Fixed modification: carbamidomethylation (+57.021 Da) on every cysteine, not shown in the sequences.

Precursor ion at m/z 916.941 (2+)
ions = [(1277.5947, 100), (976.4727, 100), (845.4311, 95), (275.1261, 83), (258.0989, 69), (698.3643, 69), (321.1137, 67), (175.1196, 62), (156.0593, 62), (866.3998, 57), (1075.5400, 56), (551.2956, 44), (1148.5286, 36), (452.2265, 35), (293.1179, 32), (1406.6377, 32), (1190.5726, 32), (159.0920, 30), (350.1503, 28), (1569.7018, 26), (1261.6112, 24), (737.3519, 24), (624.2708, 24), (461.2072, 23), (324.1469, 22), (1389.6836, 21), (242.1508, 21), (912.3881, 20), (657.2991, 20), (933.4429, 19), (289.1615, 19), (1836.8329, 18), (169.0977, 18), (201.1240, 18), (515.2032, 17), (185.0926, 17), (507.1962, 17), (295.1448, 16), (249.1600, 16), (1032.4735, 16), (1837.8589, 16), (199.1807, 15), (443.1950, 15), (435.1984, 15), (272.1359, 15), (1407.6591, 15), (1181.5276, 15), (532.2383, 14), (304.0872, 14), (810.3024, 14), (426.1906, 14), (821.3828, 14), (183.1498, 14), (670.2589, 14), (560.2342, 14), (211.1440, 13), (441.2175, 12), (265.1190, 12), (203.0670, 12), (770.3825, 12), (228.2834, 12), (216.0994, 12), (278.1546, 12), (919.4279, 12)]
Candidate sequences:
  SDLQQLSQYISEYMK	0.90
Mods: none; Matched intensity: 10%; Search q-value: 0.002; Residues whose order the peaks leave open: S1-D2, L3-Q4, S7-Q8, S11-E12, M14-K15
Assignments: y9 1148.5286 | y10 1261.6112 | y11 1389.6836 | y5 657.2991 | y7 933.4429 | b4-H2O 426.1906 | y3 441.2175 | b2 203.0670 | y6 770.3825 | y2 278.1546

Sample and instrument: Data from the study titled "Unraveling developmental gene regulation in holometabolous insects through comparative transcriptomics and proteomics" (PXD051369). The sample analysed here came from Bombyx mori. Recorded for this sample: material: whole animal; time: egg, freshly laid (white); stage: egg. The proteins underwent trypsin digestion. The peptide ions were fragmented by HCD; the mass spectrometer was Orbitrap Exploris 480.